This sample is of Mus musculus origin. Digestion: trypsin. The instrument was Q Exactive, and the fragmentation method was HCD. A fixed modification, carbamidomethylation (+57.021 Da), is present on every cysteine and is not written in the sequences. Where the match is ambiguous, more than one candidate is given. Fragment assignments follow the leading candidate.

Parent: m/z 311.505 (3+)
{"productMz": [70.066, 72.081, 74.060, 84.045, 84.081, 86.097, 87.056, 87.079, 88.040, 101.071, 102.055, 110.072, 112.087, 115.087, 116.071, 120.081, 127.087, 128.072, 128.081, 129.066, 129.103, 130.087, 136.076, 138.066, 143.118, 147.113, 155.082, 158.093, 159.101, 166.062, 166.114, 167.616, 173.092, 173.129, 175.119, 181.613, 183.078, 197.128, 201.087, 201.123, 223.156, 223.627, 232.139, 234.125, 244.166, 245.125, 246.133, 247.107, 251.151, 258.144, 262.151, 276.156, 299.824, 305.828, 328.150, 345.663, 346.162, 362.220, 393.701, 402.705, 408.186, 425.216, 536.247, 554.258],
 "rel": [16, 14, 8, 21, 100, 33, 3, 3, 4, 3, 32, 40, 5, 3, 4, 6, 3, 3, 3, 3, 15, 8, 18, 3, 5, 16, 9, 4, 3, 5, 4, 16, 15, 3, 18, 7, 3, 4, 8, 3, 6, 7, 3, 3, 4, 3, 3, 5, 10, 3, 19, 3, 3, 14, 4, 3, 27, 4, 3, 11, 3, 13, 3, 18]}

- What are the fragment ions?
  175.119 y1+ +R, 262.151 y2+ +S, 425.216 y3+ +Y, 554.258 y4+ +E, 346.162 y5++ +H, 402.705 y6++ +L, 158.093 y1-NH3+, 245.125 y2-NH3+, 408.186 y3-NH3+, 536.247 y4-H2O+, 393.701 y6-H2O++, 362.220 b3-NH3+, 181.613 b3-NH3++, 246.133 b4-NH3++, 305.828 prec-NH3+++, 84.045 immonium E-H2O, 84.081 immonium K-NH3, 86.097 immonium L/I, 102.055 immonium E, 110.072 immonium H, 112.087 immonium R-NH3, 136.076 immonium Y

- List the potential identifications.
  1. KLHEYSR | 99%

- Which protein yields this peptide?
  NADH dehydrogenase [ubiquinone] 1 alpha subcomplex subunit 10, mitochondrial (Ndufa10, Q99LC3), residues 52 to 58.

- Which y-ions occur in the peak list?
  y1, y2, y3, y4, y5 and y6.

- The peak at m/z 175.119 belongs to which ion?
  The identity of the m/z 175.119 peak is y1+: the last residue (R), charge 1+.